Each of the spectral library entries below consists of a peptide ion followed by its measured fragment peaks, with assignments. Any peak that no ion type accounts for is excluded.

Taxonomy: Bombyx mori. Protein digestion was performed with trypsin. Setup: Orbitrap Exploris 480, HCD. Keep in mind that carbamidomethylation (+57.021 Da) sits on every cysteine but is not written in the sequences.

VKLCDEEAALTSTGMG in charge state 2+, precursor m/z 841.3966
189.068 = 281 [y2-18]
207.079 = 906 [y2]
211.144 = 190 [b2-17]
228.170 = 209 [b2]
264.101 = 215 [y3]
365.147 = 226 [y4]
473.223 = 121 [b8^2]
508.739 = 118 [b9^2]
565.281 = 106 [b10^2]
606.797 = 109 [b11-18^2]
615.811 = 181 [b11^2]
616.320 = 288 [b5]
650.307 = 109 [b12-18^2]
874.406 = 184 [b7]
945.435 = 371 [b8]
1016.473 = 999 [b9]
1129.558 = 656 [b10]
1212.598 = 161 [b11-18]
1230.599 = 213 [b11]
Match confidence: 99%

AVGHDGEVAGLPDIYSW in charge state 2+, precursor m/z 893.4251
159.092 = 225 [imm W]
167.094 = 25 [int(GH-28)]
171.112 = 27 [b2]
185.092 = 47 [int(PD-28)]
187.089 = 34 [y1-18]
195.089 = 26 [int(GH)]
201.124 = 39 [int(EV-28)]
205.097 = 445 [y1]
213.087 = 685 [int(PD)]
223.108 = 88 [int(YS-28)]
229.119 = 24 [int(EV)]
249.160 = 50 [int(IY-28)]
251.103 = 138 [int(YS)]
268.166 = 48 [int(GLP)]
274.120 = 49 [y2-18]
277.156 = 45 [int(IY)]
292.130 = 579 [y2]
310.114 = 34 [int(GHD)]
326.172 = 459 [int(LPD)]
337.201 = 36 [a4]
365.194 = 71 [b4]
437.180 = 51 [y3-18]
447.213 = 60 [b10^2]
455.192 = 68 [y3]
480.220 = 87 [b5]
489.234 = 119 [int(PDIY)]
503.752 = 33 [b11^2]
537.242 = 37 [b6]
576.267 = 94 [int(PDIYS)]
609.793 = 24 [b13^2]
638.288 = 55 [a7]
648.270 = 47 [b7-18]
666.284 = 279 [b7]
747.345 = 47 [b8-18]
762.353 = 38 [y6-18]
765.354 = 259 [b8]
780.358 = 167 [y6]
818.382 = 47 [b9-18]
836.390 = 314 [b9]
875.407 = 48 [b10-18]
978.502 = 230 [a11]
988.485 = 56 [b11-18]
1006.497 = 999 [b11]
1218.576 = 334 [b13]
1303.665 = 36 [a14]
1331.665 = 164 [b14]
1494.724 = 57 [b15]
Match confidence: 99%

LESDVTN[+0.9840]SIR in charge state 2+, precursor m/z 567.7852
158.093 = 72 [y1-17]
173.129 = 16 [int(VT-28)]
175.119 = 297 [y1]
201.125 = 20 [int(VT)]
203.066 = 31 [int(SD)]
215.139 = 704 [a2]
217.082 = 17 [int(ES)]
243.134 = 338 [b2]
271.175 = 18 [y2-17]
288.202 = 17 [y2]
302.136 = 27 [int(SDV)]
314.097 = 19 [int(ESD-18)]
332.109 = 25 [int(ESD)]
358.208 = 15 [y3-17]
375.236 = 209 [y3]
403.182 = 22 [int(SDVT)]
445.193 = 31 [b4]
473.233 = 17 [y4-17]
490.264 = 85 [y4]
574.282 = 21 [y5-17]
591.310 = 341 [y5]
690.380 = 281 [y6]
805.407 = 155 [y7]
874.431 = 50 [y8-18]
892.438 = 999 [y8]
1003.472 = 83 [y9-18]
1021.481 = 212 [y9]
Match confidence: 99%